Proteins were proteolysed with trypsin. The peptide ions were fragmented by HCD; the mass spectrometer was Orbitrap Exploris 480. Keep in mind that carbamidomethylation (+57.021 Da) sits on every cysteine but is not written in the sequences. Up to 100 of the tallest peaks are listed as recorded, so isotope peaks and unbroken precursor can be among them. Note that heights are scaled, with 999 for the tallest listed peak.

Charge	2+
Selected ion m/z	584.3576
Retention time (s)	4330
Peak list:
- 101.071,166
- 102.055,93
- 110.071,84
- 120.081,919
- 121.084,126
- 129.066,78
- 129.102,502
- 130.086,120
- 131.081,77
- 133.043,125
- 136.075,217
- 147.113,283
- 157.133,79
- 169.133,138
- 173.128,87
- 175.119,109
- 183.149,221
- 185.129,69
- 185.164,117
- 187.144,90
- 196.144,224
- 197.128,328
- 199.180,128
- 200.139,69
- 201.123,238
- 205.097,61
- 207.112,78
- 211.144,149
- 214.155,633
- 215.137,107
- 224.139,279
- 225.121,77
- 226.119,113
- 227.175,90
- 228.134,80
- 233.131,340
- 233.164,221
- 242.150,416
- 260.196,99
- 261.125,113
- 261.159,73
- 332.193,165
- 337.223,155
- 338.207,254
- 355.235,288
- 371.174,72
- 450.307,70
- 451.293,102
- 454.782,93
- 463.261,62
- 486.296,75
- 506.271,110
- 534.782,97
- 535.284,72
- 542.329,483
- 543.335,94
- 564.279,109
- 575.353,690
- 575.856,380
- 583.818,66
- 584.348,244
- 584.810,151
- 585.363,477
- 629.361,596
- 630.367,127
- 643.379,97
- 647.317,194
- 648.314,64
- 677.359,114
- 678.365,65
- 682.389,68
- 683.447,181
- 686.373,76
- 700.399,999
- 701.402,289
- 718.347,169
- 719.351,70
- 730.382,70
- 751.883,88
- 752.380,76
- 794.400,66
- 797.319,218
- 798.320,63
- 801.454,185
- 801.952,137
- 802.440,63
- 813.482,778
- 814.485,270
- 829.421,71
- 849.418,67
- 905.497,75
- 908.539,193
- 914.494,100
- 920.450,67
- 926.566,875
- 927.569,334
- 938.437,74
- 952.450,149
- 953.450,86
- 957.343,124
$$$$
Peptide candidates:
1. QLLLASPLGQK: very strong
PTMs: none; Molecular formula: C53H94N14O15; Monoisotopic mass: 1166.7023 Da; Explained intensity: 54%; Residues whose order the peaks leave open: Q1-L2, P7-L8, G9-Q10
Matched peaks: {"147.113": "y1", "332.193": "y3", "542.329": "y5", "629.361": "y6", "700.399": "y7", "813.482": "y8", "926.566": "y9", "242.150": "b2", "355.235": "b3", "129.102": "y1-H2O", "130.086": "y1-NH3", "682.389": "y7-H2O", "454.782": "y9-H2O++", "224.139": "b2-H2O", "225.121": "b2-NH3", "337.223": "b3-H2O", "338.207": "b3-NH3", "450.307": "b4-H2O", "451.293": "b4-NH3", "101.071": "a1", "214.155": "a2", "575.353": "prec-H2O++", "157.133": "internal-LA-CO", "183.149": "internal-PL-CO", "185.129": "internal-LA", "199.180": "internal-LL-CO", "211.144": "internal-PL", "227.175": "internal-LL", "543.335": "y5 isotope", "575.856": "prec-H2O++ isotope", "630.367": "y6 isotope", "701.402": "y7 isotope", "814.485": "y8 isotope", "927.569": "y9 isotope"}